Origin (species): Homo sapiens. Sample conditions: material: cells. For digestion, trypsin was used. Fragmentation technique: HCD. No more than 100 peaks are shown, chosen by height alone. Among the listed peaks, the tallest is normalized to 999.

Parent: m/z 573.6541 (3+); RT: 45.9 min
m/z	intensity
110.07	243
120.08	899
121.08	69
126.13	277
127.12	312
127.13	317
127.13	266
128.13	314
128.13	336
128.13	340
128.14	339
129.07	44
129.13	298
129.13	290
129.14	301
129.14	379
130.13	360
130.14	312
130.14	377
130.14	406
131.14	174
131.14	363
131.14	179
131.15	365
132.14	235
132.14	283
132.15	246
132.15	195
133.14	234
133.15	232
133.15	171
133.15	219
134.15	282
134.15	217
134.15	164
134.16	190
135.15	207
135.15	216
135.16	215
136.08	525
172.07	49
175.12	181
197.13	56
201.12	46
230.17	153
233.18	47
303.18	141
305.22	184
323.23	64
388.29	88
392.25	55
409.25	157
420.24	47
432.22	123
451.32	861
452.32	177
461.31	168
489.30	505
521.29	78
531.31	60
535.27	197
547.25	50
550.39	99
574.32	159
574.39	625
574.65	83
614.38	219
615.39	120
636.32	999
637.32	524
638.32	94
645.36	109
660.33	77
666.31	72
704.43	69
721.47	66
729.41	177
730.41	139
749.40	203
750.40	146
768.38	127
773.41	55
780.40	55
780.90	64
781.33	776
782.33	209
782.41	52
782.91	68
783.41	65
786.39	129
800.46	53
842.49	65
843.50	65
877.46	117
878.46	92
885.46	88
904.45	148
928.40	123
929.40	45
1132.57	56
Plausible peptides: {"(+304.21)-SEDIQLDYK(+304.21)": 0.99}
Modified residues: a TMTpro tag on the N-terminus and a TMTpro tag on K9; Calculated monoisotopic mass: 1717.9384 Da; From protein: Matrix remodeling-associated protein 8 (MXRA8, Q9BRK3); Residues: 402-410; Taxon: Homo sapiens; Order not shown by the fragments: none
Marked peaks:
126.13	reporter
127.12	reporter
127.13	reporter
127.13	reporter
128.13	reporter
128.13	reporter
128.13	reporter
128.14	reporter
129.13	reporter
129.13	reporter
129.14	reporter
129.14	reporter
130.13	reporter
130.14	reporter
130.14	reporter
130.14	reporter
131.14	reporter
131.14	reporter
131.14	reporter
131.15	reporter
132.14	reporter
132.14	reporter
132.15	reporter
132.15	reporter
133.14	reporter
133.15	reporter
133.15	reporter
133.15	reporter
134.15	reporter
134.15	reporter
134.15	reporter
134.16	reporter
135.15	reporter
135.15	reporter
135.16	reporter
136.08	Imm-Y
305.22	whole tag
392.25	b1
451.32	y1
452.32	y1 M+1
521.29	b2
614.38	y2
615.39	y2 M+1
636.32	b3
637.32	b3 M+1
638.32	b3 M+2
729.41	y3
730.41	y3 M+1
749.40	b4
750.40	b4 M+1
842.49	y4
843.50	y4 M+1
877.46	b5
878.46	b5 M+1